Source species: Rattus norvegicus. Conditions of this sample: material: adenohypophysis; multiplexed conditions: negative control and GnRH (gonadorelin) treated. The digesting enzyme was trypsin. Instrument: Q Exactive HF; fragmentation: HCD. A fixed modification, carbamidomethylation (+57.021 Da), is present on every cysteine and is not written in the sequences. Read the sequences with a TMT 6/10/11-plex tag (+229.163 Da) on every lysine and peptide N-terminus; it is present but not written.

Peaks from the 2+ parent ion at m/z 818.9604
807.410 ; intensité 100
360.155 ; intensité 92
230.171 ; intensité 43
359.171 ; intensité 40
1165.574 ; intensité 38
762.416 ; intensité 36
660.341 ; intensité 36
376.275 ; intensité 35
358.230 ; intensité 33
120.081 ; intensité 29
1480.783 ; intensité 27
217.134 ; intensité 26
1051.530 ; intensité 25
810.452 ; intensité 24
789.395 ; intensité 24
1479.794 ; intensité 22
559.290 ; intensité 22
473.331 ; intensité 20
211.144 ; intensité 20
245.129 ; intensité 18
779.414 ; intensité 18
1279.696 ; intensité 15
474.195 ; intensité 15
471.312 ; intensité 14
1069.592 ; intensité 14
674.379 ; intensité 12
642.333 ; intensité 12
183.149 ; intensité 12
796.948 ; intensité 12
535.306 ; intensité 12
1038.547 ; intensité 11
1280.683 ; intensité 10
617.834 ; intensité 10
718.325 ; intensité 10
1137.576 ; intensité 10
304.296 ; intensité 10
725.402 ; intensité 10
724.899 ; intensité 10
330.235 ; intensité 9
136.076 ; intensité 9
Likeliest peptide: QIQTEAAQLLTGL with a sodium ion in place of a proton (+21.982 Da) (unlocalised)
Probability correct: 25%
Could also be: none in contention
Observed mass: 1635.906 Da
Ion assignments: 230.171: whole tag | 330.235: a1 | 358.230: b1 | 471.312: b2 | 810.452: prec-NH3^2+ | 1038.547: y10 | 1279.696: y12